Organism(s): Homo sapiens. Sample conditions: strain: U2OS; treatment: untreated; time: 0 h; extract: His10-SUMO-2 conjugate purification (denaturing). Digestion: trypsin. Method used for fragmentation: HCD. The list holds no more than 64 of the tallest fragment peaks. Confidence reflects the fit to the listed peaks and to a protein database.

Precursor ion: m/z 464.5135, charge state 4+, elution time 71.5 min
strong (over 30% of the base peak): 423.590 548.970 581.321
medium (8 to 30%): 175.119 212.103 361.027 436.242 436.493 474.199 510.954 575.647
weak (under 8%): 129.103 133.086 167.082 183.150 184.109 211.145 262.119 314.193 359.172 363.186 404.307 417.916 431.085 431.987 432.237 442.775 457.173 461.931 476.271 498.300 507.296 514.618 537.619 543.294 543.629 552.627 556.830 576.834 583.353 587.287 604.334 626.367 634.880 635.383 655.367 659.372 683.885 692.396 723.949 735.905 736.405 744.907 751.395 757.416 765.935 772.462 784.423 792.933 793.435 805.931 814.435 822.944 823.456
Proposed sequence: IPNFDVREIVNNIRR
Certainty: secure, 99%
Lower-ranked matches: none close
PTMs: none
Formula: C81H135N27O23
Monoisotopic mass: 1854.0224 Da
Precursor mass error: +1.3 ppm
Share of listed intensity explained: 76%
Bonds covered: 8 of 14
Protein's organism: Homo sapiens
Observed mass: 1854.025 Da
Fragment matches:
y1: 175.119
a2: 183.150
int(PN-CO): 184.109
b2: 211.145
int(PN): 212.103
int(NF): 262.119
y2-NH3: 314.193
int(PNF): 359.172
y10 3+: 423.590
y14 4+: 436.242
y14 4+ isotope: 436.493
y7 2+: 442.775
y11 3+: 461.931
int(PNFD): 474.199
y8 2+: 507.296
y12 3+: 510.954
y13 3+: 548.970
y9-NH3 2+: 576.834
y14 3+: 581.321
b5: 587.287
y10-NH3 2+: 626.367
y10 2+: 634.880
y10 2+ isotope: 635.383
y5-NH3: 655.367
y11-NH3 2+: 683.885
y11 2+: 692.396
y12-NH3 2+: 757.416
y12 2+: 765.935
y13-NH3 2+: 814.435
y13 2+: 822.944